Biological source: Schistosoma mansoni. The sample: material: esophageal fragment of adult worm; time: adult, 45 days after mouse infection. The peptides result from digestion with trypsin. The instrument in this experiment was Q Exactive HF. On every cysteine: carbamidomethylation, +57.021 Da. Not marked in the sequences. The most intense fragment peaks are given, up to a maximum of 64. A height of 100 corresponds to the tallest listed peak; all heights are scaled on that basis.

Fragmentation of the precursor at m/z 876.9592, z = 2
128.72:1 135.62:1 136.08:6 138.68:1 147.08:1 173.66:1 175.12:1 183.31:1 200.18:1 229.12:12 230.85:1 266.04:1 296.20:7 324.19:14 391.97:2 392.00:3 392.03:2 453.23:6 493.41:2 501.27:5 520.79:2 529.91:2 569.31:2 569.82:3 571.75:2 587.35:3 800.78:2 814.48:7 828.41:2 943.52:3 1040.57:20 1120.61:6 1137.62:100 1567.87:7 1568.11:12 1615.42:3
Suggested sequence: [-17.0265]-QLVEYPPENIGEILR
Conf.: 99%
Modified residues: cyclisation to pyroglutamate on the N-terminus; Molecular formula: C80H125N19O25; Calculated monoisotopic mass: 1751.9094 Da; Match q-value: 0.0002; Organism: Schistosoma mansoni; Neutral mass: 1751.904 Da
Fragment matches:
128.72 1 unknown
135.62 1 unknown
136.08 6 immonium Y
138.68 1 unknown
147.08 1 unknown
173.66 1 unknown
175.12 1 y1
183.31 1 unknown
200.18 1 unknown
229.12 12 internal-VE
230.85 1 unknown
266.04 1 unknown
296.20 7 a3
324.19 14 b3
391.97 2 unknown
392.00 3 unknown
392.03 2 unknown
453.23 6 b4
493.41 2 unknown
501.27 5 unknown
520.79 2 y9^2
529.91 2 unknown
569.31 2 y10^2
569.82 3 unknown
571.75 2 unknown
587.35 3 y5
800.78 2 unknown
814.48 7 y7
828.41 2 unknown
943.52 3 y8
1040.57 20 y9
1120.61 6 y10-NH3
1137.62 100 y10
1567.87 7 unknown
1568.11 12 unknown
1615.42 3 unknown